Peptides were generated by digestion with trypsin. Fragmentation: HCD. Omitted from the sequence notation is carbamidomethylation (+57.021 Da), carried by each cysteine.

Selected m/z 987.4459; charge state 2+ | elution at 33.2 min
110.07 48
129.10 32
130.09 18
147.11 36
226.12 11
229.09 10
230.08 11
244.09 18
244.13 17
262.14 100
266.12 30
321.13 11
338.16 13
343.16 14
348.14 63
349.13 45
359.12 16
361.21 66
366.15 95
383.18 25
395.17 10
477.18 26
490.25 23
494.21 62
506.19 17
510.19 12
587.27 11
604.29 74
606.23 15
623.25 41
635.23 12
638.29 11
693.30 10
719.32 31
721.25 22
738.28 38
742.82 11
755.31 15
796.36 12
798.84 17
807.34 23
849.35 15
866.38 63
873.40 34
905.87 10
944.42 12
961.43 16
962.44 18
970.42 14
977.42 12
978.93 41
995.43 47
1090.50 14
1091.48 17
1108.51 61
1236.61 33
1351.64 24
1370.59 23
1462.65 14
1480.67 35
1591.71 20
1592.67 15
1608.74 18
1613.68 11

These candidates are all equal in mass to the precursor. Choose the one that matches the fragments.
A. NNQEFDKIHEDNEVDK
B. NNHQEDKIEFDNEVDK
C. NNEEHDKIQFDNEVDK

NNHQEDKIEFDNEVDK, option B. Matched ions (b and y): 12 for A, 23 for B and 14 for C.

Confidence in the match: 99%
Assignments:
  110.07 imm. H
  129.10 y1-H2O+
  130.09 y1-NH3+
  147.11 y1+
  229.09 b2+
  230.08 int DN
  244.09 int NE
  244.13 y2-H2O+
  262.14 y2+
  266.12 int HQ
  338.16 a3+
  343.16 int NEV
  348.14 b3-H2O+
  349.13 b3-NH3+
  359.12 int DNE
  361.21 y3+
  366.15 b3+
  395.17 int HQE
  477.18 b4-NH3+
  490.25 y4+
  494.21 b4+
  506.19 int EFDN
  510.19 int HQED
  587.27 y5-NH3+
  604.29 y5+
  606.23 b5-NH3+
  623.25 b5+
  719.32 y6+
  721.25 b6-NH3+
  738.28 b6+
  742.82 b12++
  796.36 y13-NH3++
  798.84 b13-NH3++
  807.34 b13++
  849.35 b7-NH3+
  866.38 b7+
  873.40 y14++
  905.87 b15-NH3++
  962.44 b8-NH3+
  977.42 y8-H2O+
  978.93 prec-NH3++
  995.43 y8+
  1090.50 b9-H2O+
  1091.48 b9-NH3+
  1108.51 b9+
  1236.61 y10+
  1351.64 y11+
  1370.59 b11+
  1480.67 y12+
  1591.71 y13-NH3+
  1608.74 y13+
  1613.68 b13+